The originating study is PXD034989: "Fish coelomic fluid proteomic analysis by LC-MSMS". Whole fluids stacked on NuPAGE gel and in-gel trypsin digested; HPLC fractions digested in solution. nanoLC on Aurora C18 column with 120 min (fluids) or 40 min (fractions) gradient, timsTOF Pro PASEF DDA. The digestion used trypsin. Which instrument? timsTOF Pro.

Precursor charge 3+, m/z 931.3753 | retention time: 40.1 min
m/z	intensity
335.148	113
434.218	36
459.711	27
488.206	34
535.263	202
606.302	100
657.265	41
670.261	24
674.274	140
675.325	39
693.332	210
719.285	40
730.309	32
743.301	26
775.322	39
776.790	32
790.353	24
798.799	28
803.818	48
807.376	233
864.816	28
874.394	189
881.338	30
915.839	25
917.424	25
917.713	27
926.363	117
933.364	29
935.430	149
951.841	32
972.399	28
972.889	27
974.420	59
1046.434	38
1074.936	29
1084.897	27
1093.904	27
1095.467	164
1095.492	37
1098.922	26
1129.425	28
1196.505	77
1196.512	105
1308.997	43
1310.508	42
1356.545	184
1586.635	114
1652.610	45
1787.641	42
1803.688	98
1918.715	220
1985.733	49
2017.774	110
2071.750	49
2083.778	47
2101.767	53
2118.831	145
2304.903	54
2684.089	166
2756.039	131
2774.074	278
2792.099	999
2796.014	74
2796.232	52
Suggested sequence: DKDEWTVDGC(+57.02)TEC(+57.02)TC(+57.02)QNSATVC(+57.02)R [near certain, 99%]
Modifications: carbamidomethylation on C10, carbamidomethylation on C13, carbamidomethylation on C15 and carbamidomethylation on C22 | Monoisotopic mass: 2791.0942 Da | Intensity explained: 69% | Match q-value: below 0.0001 | Residues whose order the peaks leave open: D1-E4, C22-R23
Fragment annotation:
335.148	113	y2
434.218	36	y3
459.711	27	y8-NH3^2
488.206	34	?
535.263	202	y4
606.302	100	y5
657.265	41	?
670.261	24	y11-NH3^2
674.274	140	b5
675.325	39	y6-H2O
693.332	210	y6
719.285	40	?
730.309	32	?
743.301	26	y12^2
775.322	39	b6
776.790	32	?
790.353	24	y7-NH3
798.799	28	b13^2
803.818	48	?
807.376	233	y7
864.816	28	?
874.394	189	b7
881.338	30	?
915.839	25	?
917.424	25	y8-H2O
917.713	27	?
926.363	117	?
933.364	29	?
935.430	149	y8
951.841	32	?
972.399	28	b8-NH3
972.889	27	?
974.420	59	?
1046.434	38	b9
1074.936	29	?
1084.897	27	b18-H2O^2
1093.904	27	b18^2
1095.467	164	y9
1095.492	37	?
1098.922	26	?
1129.425	28	b19^2
1196.505	77	?
1196.512	105	y10
1308.997	43	?
1310.508	42	?
1356.545	184	y11
1586.635	114	y13
1652.610	45	?
1787.641	42	?
1803.688	98	y15
1918.715	220	y16
1985.733	49	b16
2017.774	110	y17
2071.750	49	?
2083.778	47	?
2101.767	53	?
2118.831	145	y18
2304.903	54	y19
2684.089	166	?
2756.039	131	?
2774.074	278	?
2792.099	999	parent
2796.014	74	?
2796.232	52	?